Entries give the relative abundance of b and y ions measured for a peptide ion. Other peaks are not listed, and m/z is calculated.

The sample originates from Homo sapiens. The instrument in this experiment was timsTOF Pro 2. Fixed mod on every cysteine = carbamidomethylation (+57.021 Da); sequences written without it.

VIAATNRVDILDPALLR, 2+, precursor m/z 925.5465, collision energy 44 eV
355.234,186 b4
569.377,1000 y5
797.488,174 y7
825.494,215 b8
910.572,182 y8
940.521,89 b9
1025.599,206 y9
1053.605,49 b10
1124.667,40 y10
1281.716,393 b12
1675.974,40 b16

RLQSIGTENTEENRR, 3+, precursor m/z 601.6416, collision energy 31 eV
223.135,182 y3++
270.192,151 b2
287.656,206 y4++
299.687,148 b5++
328.198,165 b6++
331.220,79 y2
352.178,265 y5++
378.722,165 b7++
398.251,282 b3
402.702,203 y6++
445.263,86 y3
459.723,1000 y7++
485.283,454 b4
500.265,86 b9++
524.244,34 y8++
550.788,437 b10++
574.306,223 y4
574.768,148 y9++
598.367,217 b5
603.279,206 y10++
655.389,546 b6
659.821,419 y11++
703.337,375 y12++
703.348,254 y5
756.436,182 b7
767.366,333 y13++
804.396,117 y6
814.903,179 b14++
823.908,773 y14++
885.479,385 b8
918.439,93 y7
999.522,86 b9
1047.481,82 y8
1100.569,124 b10
1229.612,82 b11
1358.655,82 b12
1472.698,52 b13

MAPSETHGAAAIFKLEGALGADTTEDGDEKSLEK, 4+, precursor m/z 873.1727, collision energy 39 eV
300.138,402 b3
367.208,979 y6++
389.239,217 y3
453.232,680 y8++
476.271,536 y4
477.211,247 b10++
510.746,351 y9++
516.212,546 b5
569.271,495 b12++
604.366,516 y5
617.260,206 b6
625.791,598 y11++
676.315,320 y12++
706.853,247 b14++
733.409,474 y6
733.828,278 y13++
754.319,113 b7
763.395,134 b15++
769.347,113 y14++
797.858,103 y15++
827.917,804 b16++
848.436,309 y7
854.400,340 y16++
889.918,227 y17++
891.946,1000 b18++
905.457,113 y8
918.429,278 y18++
948.488,567 b19++
976.999,237 b20++
982.950,505 y19++
1012.517,268 b21++
1020.484,464 y9
1024.452,217 b11
1039.492,784 y20++
1070.031,381 b22++
1103.540,258 y21++
1120.554,103 b23++
1137.536,485 b12
1149.527,330 y10
1177.074,443 y22++
1235.600,351 b25++
1250.575,103 y11
1284.604,773 b13
1293.113,423 b26++
1351.622,495 y12
1368.682,124 y27++
1379.137,495 b28++
1466.649,433 y13
1487.736,381 y29++
1537.686,103 y14
1594.708,361 y15

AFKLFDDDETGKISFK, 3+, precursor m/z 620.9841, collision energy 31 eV
294.181,432 y2
340.211,790 y6++
381.213,568 y3
390.734,815 y7++
455.256,1000 y8++
460.292,284 b4
494.297,778 y4
570.283,753 y10++
627.796,531 y11++
679.414,691 y6
757.872,593 y13++
780.461,333 y7
821.920,691 y14++
952.441,136 b8
1182.531,284 b10
1239.553,259 b11
1254.585,123 y11

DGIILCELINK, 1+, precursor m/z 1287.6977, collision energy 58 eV
261.156,884 y2
286.140,477 b3
399.224,512 b4
487.324,442 y4
512.308,1000 b5
616.366,291 y5
672.339,267 b6
776.397,930 y6
801.381,442 b7
889.481,395 y7
914.465,558 b8
1002.565,721 y8
1027.549,442 b9
1141.592,140 b10
1172.671,523 y10

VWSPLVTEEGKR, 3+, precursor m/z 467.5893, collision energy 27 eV
286.155,105 b2
360.188,547 y6++
360.235,368 y3
409.722,832 y7++
489.278,705 y4
514.790,1000 y9++
558.306,516 y10++
583.324,105 b5
618.321,368 y5
719.368,968 y6
818.437,684 y7
931.521,379 y8
1028.573,221 y9
1115.605,232 y10

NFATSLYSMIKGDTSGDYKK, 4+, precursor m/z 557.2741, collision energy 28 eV
275.208,514 y2
333.156,736 b3
438.271,528 y3
549.775,625 y10++
606.317,819 y11++
610.320,500 y5
671.837,667 y12++
715.353,667 y13++
797.383,556 b7
853.427,1000 y15++
970.448,139 y9
1098.543,389 y10
1128.539,139 b10
1211.627,139 y11

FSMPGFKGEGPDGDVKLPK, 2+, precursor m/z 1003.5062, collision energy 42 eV
584.413,587 y5
756.461,478 y7
795.386,370 b7
852.407,217 b8
968.541,522 y9
981.450,957 b9
1211.627,435 y12
1250.551,478 b12
1649.763,1000 b16